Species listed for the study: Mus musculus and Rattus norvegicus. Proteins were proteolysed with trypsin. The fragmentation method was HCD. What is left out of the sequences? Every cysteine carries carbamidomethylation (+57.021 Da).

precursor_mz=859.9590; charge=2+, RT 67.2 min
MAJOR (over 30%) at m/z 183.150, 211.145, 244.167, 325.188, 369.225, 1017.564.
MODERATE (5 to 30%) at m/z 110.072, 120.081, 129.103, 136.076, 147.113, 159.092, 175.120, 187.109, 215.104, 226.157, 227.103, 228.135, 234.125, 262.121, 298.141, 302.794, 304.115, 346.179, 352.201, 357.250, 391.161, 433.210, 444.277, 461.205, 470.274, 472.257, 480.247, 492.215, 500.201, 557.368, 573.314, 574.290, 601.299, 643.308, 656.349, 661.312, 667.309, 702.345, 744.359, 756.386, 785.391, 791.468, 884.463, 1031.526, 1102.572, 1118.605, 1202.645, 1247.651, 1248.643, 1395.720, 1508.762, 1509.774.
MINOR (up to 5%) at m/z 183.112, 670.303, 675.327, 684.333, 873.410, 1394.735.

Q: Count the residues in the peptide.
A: Length: 15 residues.

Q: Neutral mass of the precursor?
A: The m/z less the proton mass (1.00728), all multiplied by 2, is 1717.903 Da.

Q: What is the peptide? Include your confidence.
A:
1. PINFETPEAYISLPK	0.99

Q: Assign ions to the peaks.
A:
mz,ion
120.081,imm(F)
129.103,y1-H2O
136.076,imm(Y)
147.113,y1
183.150,a2
211.145,b2
226.157,y2-H2O
227.103,internal PE
228.135,internal IN
234.125,internal NF-CO
244.167,y2
262.121,internal NF
298.141,internal PEA
325.188,b3
357.250,y3
391.161,internal NFE
444.277,y4
461.205,internal PEAY
472.257,b4
557.368,y5
574.290,internal PEAYI
601.299,b5
684.333,b6-H2O
702.345,b6
791.468,y7
1017.564,y9
1118.605,y10
1247.651,y11
1394.735,y12
1508.762,y13
1509.774,y13 isotope

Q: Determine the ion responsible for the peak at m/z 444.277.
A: The ion observed at m/z 444.277 is y4. It represents the last 4 residues (SLPK), charge 1+.

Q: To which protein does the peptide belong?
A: Neurexin-3 (Nrxn3, Q6P9K9, Mus musculus), residues 448 to 462; the same sequence is also encoded elsewhere (other genes: 3).

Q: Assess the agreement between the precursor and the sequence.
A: The computed m/z is 859.9536; the error is therefore +6.3 ppm.

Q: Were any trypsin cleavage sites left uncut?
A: None.